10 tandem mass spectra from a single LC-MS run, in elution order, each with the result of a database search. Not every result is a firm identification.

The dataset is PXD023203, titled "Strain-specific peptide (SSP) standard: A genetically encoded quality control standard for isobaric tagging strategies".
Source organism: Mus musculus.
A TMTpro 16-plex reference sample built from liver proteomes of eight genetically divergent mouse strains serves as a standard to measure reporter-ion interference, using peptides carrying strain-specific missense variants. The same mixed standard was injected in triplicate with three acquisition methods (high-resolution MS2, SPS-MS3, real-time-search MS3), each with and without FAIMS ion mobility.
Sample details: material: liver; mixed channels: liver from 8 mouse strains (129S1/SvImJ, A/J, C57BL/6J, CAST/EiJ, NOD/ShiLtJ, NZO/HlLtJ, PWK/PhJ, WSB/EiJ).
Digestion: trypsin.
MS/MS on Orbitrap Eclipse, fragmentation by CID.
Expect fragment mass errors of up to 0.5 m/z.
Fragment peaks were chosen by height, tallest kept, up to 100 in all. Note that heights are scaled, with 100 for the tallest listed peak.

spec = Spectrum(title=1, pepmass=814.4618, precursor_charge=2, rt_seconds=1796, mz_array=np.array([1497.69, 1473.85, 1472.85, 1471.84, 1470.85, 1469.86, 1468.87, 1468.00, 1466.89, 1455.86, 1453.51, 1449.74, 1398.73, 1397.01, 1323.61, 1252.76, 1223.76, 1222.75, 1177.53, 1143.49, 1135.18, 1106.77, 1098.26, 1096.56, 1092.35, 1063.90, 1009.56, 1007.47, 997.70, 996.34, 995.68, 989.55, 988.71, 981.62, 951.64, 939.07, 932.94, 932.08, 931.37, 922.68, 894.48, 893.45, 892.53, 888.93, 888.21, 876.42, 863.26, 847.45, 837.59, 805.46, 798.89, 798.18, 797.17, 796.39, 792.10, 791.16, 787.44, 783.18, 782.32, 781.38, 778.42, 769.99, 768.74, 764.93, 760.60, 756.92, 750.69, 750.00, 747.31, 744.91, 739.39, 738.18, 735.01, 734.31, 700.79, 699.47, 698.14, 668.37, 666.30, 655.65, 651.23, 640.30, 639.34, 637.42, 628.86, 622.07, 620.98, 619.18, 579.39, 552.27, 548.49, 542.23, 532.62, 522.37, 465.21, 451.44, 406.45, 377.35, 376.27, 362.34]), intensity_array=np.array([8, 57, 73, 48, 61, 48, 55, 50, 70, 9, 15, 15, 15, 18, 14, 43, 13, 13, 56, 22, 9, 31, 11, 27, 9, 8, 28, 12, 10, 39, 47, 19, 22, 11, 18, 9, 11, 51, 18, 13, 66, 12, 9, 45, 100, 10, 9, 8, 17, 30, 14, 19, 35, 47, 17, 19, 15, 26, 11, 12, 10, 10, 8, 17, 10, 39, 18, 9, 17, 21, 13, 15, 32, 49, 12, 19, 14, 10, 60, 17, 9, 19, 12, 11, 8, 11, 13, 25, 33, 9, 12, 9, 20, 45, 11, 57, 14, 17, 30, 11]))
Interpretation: [+304.2071]-AGVSDGSEVAK[+304.2071] (0.99)
Backbone bonds with an ion: 8 of 10
Peaks accounted for: y1 +K[+304.2071] 451.44, y2 +A 522.37, y5 +SEV 837.59, y6 +G 894.48, y7 +D 1009.56, y8 +S 1096.56, y10 +GV 1252.76, b1 +[+304.2071]-A 376.27, b4 +GVS 619.18, b5 +D 734.31, b8 +GSE 1007.47, b10 +VA 1177.53, prec-H2O++ 805.46

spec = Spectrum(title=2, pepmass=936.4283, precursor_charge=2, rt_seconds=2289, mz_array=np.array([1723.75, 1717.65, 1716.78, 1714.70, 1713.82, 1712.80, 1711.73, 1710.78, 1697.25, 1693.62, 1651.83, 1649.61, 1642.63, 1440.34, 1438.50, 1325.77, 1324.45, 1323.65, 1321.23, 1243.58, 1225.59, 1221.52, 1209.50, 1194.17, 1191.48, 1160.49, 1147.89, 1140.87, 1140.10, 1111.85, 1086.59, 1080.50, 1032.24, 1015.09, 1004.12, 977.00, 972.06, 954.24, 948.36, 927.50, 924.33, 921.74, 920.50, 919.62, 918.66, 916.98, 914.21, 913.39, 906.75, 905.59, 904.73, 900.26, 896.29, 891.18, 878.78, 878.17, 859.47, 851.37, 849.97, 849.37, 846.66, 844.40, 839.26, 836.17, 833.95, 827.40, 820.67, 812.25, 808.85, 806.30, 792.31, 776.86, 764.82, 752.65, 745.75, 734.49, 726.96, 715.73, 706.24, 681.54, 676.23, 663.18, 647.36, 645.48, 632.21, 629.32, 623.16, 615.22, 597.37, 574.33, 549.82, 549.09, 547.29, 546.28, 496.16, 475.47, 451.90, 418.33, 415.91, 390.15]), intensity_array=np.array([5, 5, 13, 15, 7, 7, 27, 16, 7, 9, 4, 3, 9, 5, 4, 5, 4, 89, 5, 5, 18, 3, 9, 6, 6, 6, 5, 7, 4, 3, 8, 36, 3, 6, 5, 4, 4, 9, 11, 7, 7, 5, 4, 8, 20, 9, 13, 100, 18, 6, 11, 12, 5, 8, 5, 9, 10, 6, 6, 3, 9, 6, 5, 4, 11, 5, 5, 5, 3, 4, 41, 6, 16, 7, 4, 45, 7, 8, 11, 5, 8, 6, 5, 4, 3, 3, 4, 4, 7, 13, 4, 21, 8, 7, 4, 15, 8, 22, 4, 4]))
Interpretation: [+304.2071]-EDNEGVYNGS[+27.9949]WGGR (0.85) or another sequence or form (0.15)
Backbone bonds with an ion: 8 of 13
Peaks accounted for: y4 475.47, y6 +GS[+27.9949] 647.36, y8 +YN 924.33, y10 +GV 1080.50, y11 +E 1209.50, y12 +N 1323.65, y13 +D 1438.50, b2 +[+304.2071]-ED 549.09, b4 +NE 792.31, b5 +G 849.37, b6 +V 948.36, b8 +YN 1225.59, y6-H2O 629.32, y11-H2O 1191.48, y12 iso1 1324.45

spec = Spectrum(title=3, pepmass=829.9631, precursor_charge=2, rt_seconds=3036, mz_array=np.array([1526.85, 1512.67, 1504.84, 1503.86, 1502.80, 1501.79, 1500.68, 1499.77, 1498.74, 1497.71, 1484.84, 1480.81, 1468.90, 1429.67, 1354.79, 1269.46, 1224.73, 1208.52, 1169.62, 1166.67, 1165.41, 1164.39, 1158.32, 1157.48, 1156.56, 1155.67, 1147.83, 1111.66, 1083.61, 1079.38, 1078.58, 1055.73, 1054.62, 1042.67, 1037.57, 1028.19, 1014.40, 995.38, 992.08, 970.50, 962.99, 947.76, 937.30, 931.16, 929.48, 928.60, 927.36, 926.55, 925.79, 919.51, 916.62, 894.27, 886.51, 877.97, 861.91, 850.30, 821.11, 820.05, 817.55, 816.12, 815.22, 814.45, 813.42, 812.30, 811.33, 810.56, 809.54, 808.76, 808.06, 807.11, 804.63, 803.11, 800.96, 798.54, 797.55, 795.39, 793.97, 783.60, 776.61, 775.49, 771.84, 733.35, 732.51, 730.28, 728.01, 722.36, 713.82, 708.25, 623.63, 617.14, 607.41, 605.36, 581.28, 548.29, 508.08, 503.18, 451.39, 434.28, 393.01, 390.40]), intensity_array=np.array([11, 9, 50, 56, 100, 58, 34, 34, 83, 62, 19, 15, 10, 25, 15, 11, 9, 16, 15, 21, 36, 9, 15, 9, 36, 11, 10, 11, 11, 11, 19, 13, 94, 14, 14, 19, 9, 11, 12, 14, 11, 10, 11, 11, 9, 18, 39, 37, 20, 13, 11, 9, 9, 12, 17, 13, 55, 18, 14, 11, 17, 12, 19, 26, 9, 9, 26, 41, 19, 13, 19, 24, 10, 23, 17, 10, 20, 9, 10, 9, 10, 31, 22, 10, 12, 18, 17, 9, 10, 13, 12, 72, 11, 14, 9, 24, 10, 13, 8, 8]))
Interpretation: [+304.2071]-GQN[+0.9840]QPVLNITNR (0.98)
Backbone bonds with an ion: 7 of 11
Peaks accounted for: y4 503.18, y6 +LN 730.28, y8 +PV 926.55, y9 +Q 1054.62, y10 +N[+0.9840] 1169.62, b3 +[+304.2071]-GQN[+0.9840] 605.36, b4 +Q 733.35, b7 +PVL 1042.67, b8 +N 1156.56, b11 +ITN 1484.84, y9-NH3 1037.57, prec-H2O++ 821.11, y9 iso1 1055.73, b8 iso1 1157.48

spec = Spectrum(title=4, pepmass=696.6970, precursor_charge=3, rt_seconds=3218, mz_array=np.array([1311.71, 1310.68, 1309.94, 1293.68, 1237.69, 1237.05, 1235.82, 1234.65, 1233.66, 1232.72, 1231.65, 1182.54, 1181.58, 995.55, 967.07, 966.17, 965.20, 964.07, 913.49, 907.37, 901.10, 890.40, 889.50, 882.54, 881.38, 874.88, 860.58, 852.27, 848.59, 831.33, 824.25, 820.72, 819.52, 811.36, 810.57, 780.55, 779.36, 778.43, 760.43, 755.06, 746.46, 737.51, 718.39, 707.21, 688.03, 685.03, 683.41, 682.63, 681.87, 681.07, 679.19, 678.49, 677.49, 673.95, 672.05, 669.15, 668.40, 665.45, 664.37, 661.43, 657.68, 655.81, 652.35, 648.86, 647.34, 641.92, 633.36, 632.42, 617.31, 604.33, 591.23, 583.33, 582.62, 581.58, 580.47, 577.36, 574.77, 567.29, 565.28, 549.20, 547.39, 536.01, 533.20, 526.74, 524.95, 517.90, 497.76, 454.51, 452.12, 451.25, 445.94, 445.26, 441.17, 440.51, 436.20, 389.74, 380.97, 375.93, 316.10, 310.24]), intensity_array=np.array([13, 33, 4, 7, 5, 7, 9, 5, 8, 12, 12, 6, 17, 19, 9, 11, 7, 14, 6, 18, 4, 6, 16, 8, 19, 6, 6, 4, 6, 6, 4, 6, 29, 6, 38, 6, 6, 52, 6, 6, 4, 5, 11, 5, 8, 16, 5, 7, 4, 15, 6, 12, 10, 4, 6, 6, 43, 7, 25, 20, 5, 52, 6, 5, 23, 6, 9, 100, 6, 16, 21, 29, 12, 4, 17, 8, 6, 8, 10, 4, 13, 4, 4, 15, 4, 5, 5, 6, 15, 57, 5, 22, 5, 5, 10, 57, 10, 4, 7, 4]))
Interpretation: [+304.2071]-DINAYNGET[+27.9949]PTEK[+304.2071] (0.90)
Backbone bonds with an ion: 10 of 12
Peaks accounted for: y1 +K[+304.2071] 451.25, y2 +E 580.47, y4 +PT 778.43, y4++ 389.74, y5 +T[+27.9949] 907.37, y7++ +GE 547.39, y8++ +N 604.33, b2 +[+304.2071]-DI 533.20, b3 +N 647.34, b4 +A 718.39, b5 +Y 881.38, b6 +N 995.55, b7++ +G 526.74, b8 +E 1181.58, b8++ 591.23, b9 +T[+27.9949] 1310.68, b9++ 655.81, b12++ +PTE 819.52, y3-NH3 664.37, y4-H2O 760.43, y5-H2O 889.50, b12-H2O++ 810.57, y1 iso1 452.12, y2 iso1 581.58, y3-NH3 iso1 665.45, y4 iso1 779.36, b5 iso1 882.54, y5-H2O iso1 890.40, b8 iso1 1182.54, b9 iso1 1311.71

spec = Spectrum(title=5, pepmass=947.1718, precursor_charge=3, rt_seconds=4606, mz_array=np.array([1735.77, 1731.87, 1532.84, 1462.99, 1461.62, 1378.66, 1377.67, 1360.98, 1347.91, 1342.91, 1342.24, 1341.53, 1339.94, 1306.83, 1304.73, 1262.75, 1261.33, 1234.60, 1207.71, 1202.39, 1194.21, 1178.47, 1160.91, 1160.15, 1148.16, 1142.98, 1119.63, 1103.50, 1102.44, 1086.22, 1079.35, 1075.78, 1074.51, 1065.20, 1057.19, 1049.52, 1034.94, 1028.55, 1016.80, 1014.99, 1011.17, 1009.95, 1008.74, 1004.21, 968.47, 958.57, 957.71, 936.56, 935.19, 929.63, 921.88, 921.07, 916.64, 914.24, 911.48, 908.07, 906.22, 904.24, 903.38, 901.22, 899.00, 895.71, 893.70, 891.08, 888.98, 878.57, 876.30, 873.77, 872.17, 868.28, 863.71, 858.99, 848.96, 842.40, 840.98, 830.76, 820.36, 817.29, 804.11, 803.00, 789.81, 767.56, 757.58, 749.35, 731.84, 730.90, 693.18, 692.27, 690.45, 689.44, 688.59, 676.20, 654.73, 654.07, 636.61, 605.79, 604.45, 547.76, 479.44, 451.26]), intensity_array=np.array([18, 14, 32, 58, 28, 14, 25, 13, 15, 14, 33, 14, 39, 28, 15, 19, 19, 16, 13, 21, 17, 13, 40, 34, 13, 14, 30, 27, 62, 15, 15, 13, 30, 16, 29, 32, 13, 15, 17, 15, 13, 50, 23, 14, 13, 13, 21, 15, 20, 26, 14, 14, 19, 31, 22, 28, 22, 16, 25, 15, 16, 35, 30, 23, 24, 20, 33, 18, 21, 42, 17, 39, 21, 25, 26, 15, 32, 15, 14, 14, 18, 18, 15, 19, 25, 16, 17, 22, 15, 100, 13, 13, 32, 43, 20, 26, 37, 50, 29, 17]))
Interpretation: [+304.2071]-YSPAYAHLVAPGEEGATGAGPSK[+304.2071] with an M+1 precursor (0.99)
Backbone bonds with an ion: 11 of 22
Peaks accounted for: y1 +K[+304.2071] 451.26, y4 +GPS 692.27, y6 +GA 820.36, y9 +GAT 1049.52, y10 +E 1178.47, y11++ +E 654.73, y13 +PG 1461.62, y14 +A 1532.84, b7++ 547.76, b8 +L 1207.71, b8++ 604.45, b9 +V 1306.83, b10 +A 1377.67, b10++ 689.44, b13++ +PGE 830.76, b14++ +E 895.71, b17++ +GAT 1009.95, b19++ +GA 1074.51, b20++ +G 1102.44, b19-H2O++ 1065.20, b10 iso1 1378.66

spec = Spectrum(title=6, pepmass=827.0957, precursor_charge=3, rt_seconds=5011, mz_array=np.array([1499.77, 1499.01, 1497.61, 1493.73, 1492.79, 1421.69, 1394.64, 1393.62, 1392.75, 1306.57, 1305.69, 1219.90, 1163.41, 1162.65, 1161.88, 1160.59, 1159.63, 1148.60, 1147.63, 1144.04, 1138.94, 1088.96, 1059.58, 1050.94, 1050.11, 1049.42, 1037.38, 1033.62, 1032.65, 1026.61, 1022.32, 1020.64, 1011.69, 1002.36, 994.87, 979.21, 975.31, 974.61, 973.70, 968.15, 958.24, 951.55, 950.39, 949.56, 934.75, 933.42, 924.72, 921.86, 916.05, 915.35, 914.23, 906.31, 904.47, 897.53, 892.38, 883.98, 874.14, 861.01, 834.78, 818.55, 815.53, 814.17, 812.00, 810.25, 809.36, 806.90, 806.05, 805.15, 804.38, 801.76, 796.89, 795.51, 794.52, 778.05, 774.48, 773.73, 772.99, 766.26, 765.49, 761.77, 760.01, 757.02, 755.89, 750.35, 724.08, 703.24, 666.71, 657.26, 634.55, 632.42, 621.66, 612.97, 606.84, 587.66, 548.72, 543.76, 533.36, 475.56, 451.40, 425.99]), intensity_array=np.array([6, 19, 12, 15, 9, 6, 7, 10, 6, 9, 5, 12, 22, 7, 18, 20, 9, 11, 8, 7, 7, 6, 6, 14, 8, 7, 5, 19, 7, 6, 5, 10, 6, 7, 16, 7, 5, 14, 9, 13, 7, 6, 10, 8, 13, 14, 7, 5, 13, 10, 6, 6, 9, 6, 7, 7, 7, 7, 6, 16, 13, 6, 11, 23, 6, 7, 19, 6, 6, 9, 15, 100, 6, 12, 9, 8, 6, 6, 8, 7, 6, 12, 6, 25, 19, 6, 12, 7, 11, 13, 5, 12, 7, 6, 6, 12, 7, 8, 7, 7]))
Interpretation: [+304.2071]-NFHFVHSSADVDSVVSGTLR with an M+1 precursor (0.99)
Backbone bonds with an ion: 9 of 19
Peaks accounted for: y5 533.36, y6 +V 632.42, y8 +SV 818.55, y9 +D 933.42, y10 +V 1032.65, y11 +D 1147.63, y13 +SA 1305.69, y14 +S 1392.75, y15++ +H 765.49, b5 949.56, b5++ 475.56, b9++ 666.71, b10++ +D 724.08, b11++ +V 773.73, b15++ 973.70, b6++ or y16+++ 543.76

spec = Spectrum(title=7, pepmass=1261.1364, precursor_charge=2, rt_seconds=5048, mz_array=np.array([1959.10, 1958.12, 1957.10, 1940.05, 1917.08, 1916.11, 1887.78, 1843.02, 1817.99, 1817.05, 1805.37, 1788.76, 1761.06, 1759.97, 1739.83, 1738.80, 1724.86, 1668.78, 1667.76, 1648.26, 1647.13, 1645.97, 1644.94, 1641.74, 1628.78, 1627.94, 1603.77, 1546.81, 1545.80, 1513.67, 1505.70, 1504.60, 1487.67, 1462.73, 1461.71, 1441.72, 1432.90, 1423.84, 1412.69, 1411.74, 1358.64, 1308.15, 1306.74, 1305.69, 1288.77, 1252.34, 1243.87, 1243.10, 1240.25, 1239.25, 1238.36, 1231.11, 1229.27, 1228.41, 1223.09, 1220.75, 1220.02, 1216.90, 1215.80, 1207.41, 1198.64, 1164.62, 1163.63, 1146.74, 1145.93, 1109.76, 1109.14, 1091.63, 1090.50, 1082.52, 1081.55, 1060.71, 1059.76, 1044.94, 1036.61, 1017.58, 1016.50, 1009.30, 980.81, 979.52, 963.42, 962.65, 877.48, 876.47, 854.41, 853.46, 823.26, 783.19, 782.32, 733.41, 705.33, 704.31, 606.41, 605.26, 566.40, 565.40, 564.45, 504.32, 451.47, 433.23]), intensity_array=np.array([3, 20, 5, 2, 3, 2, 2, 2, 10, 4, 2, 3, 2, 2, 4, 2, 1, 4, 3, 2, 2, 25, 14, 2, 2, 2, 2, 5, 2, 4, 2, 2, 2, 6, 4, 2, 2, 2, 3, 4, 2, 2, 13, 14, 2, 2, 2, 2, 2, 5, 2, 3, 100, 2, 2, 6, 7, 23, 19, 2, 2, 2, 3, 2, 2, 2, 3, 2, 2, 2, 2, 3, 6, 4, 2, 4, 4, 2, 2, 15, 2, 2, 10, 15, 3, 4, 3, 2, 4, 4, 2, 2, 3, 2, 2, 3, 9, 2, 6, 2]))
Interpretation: [+304.2071]-AGSNVM[+15.9949]QTFTFYASEDK[+304.2071] with an M+1 precursor (0.65) or [+304.2071]-AGSNVM[+15.9949]Q[+0.9840]TFTFYASEDK[+304.2071] (0.25)
Peaks accounted for under the best match: y1 +K[+304.2071] 451.47, y4 +SED 782.32, y5 +A 853.46, y6 +Y 1016.50, y7 +F 1163.63, y9 +FT 1411.74, b5 733.41, b11 1504.60, b12 +Y 1667.76, b11-NH3 1487.67, a4 606.41, y4 iso1 783.19, y7 iso1 1164.62, y9 iso1 1412.69, b11 iso1 1505.70

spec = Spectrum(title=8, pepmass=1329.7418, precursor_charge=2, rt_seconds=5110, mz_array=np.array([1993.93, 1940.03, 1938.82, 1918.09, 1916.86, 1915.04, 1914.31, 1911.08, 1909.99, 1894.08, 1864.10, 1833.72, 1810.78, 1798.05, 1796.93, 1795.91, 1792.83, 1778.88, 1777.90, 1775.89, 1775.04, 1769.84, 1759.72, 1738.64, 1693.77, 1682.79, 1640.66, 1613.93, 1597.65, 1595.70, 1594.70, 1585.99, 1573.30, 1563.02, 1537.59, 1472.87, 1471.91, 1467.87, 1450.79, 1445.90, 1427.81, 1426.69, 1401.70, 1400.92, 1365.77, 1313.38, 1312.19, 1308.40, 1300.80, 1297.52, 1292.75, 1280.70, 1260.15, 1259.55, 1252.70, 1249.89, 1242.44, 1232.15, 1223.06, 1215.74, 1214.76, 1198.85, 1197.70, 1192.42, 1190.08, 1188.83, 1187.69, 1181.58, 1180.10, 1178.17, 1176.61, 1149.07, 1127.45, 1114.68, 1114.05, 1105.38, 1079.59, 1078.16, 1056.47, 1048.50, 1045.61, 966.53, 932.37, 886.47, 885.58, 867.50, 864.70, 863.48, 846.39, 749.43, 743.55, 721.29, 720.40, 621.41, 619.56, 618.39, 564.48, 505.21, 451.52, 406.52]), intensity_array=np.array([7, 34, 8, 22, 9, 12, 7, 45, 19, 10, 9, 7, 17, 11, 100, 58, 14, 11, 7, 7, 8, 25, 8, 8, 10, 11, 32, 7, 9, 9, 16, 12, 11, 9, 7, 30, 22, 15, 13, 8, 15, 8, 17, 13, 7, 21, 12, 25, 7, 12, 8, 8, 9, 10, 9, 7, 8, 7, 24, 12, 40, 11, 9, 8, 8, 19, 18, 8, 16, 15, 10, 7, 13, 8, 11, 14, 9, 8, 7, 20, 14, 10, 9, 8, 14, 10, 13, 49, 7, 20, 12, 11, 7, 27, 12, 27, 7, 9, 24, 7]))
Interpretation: [+304.2071]-TVLMNPNIASVQTNEVGLK[+304.2071] with a sodium ion in place of a proton (+21.982 Da) (unlocalised) (0.90)
Peaks accounted for: y2 +LK[+304.2071] 564.48, y3 +G 621.41, y4 +V 720.40, y8 1214.76, y11 +ASV 1471.91, y14 +PNI 1795.91, y15 +N 1909.99, b2 +[+304.2071]-TV 505.21, b3 +L 618.39, b4 +M 749.43, b5 +N 863.48, b8 +PNI 1187.69, y8-NH3 1197.70, y14-H2O 1777.90, b5-NH3 846.39, b7-H2O 1056.47, b11-H2O 1426.69, b11-NH3 1427.81, b3 iso1 619.56, y8 iso1 1215.74

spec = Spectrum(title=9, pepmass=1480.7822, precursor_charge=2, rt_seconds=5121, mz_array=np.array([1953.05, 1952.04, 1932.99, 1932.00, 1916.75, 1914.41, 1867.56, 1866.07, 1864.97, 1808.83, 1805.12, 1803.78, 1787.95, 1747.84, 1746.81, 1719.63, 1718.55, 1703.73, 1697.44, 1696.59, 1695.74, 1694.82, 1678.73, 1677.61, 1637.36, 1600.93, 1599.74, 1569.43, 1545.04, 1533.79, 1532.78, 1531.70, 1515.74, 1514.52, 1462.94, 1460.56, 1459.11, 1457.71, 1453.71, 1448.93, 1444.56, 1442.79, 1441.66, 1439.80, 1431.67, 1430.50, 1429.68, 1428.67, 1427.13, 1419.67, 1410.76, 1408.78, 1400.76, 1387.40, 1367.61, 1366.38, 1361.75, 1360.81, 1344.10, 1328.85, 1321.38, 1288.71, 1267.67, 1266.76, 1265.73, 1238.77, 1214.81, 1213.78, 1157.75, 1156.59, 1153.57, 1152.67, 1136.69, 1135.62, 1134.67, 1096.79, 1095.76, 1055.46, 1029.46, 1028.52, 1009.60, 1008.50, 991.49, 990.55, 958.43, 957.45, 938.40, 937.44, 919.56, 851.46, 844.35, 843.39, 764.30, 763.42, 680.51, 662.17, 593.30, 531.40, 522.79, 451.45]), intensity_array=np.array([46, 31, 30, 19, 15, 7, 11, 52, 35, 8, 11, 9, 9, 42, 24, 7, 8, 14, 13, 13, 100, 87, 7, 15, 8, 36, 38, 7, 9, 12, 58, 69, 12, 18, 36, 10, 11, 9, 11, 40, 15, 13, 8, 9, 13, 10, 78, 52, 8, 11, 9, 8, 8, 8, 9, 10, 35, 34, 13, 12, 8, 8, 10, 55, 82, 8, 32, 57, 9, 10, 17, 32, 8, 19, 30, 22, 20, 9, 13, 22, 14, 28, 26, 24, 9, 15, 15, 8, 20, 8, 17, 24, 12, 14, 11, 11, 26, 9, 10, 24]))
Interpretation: [+304.2071]-ILMTSSASGIYGNFGQANYSAAK[+304.2071] with an M+1 precursor (0.98)
Backbone bonds with an ion: 18 of 22
Peaks accounted for: y1 +K[+304.2071] 451.45, y3 +AA 593.30, y4 +S 680.51, y5 +Y 843.39, y6 +N 957.45, y7 +A 1028.52, y8 +Q 1156.59, y9 +G 1213.78, y10 +F 1360.81, y12 +GN 1531.70, y13 +Y 1694.82, y15 +GI 1864.97, y16 +S 1952.04, y18++ +SA 1055.46, b2 +[+304.2071]-IL 531.40, b4 +MT 763.42, b6 +SS 937.44, b7 +A 1008.50, b8 +S 1095.76, b9 +G 1152.67, b10 +I 1265.73, b11 +Y 1428.67, b13 +GN 1599.74, b14 +F 1746.81, b15 +G 1803.78, b16 +Q 1932.00, b6-H2O 919.56, b7-H2O 990.55, b9-H2O 1134.67, b11-H2O 1410.76, y5 iso1 844.35, y6 iso1 958.43, b7 iso1 1009.60, y7 iso1 1029.46, b9-H2O iso1 1135.62, b9 iso1 1153.57, y8 iso1 1157.75, y9 iso1 1214.81, b10 iso1 1266.76, y10 iso1 1361.75, y12 iso1 1532.78, b13 iso1 1600.93, y13 iso1 1695.74, y16 iso1 1953.05

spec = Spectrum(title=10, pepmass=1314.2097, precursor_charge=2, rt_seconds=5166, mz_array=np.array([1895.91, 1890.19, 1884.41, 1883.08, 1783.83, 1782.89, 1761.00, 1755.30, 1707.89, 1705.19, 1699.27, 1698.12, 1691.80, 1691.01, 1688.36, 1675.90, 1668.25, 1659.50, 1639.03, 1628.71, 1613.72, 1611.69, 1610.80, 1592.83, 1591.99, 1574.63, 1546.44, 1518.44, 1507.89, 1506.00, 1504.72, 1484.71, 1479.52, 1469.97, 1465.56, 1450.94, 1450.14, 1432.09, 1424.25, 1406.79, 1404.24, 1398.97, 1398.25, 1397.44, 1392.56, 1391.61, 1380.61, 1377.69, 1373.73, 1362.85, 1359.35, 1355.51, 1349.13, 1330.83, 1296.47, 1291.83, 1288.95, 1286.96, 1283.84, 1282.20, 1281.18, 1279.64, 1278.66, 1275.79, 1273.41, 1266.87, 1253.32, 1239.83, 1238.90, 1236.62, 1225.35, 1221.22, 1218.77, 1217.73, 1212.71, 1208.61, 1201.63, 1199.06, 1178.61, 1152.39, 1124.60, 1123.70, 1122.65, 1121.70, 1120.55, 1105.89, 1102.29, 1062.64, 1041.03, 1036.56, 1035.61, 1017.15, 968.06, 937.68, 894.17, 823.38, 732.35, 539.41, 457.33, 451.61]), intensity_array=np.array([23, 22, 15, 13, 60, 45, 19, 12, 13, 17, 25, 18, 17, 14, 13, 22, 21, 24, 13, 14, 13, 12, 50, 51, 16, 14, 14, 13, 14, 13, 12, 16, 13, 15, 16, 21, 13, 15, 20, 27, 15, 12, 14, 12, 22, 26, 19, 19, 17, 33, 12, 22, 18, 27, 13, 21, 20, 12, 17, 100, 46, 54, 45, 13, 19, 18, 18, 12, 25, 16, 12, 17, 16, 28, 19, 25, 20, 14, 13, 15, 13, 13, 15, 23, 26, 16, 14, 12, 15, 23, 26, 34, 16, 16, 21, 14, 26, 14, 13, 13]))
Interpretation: [+304.2071]-FSGN[+0.9840]LLVSLLGTWSDTSSGGPAR (0.75) or [+304.2071]-FSGNLLVSLLGTWSDTSSGGPAR with an M+1 precursor (0.10)
Peaks accounted for under the best match: y5 457.33, y8 +TSS 732.35, y11 +WSD 1120.55, y13 +GT 1278.66, y14 +L 1391.61, y15 +L 1504.72, b2 +[+304.2071]-FS 539.41, b7 1036.56, b9 +SL 1236.62, b11 +LG 1406.79, b12 +T 1507.89, b15 +WSD 1895.91, b13-H2O 1675.90, a9 1208.61, y11 iso1 1121.70, y14 iso1 1392.56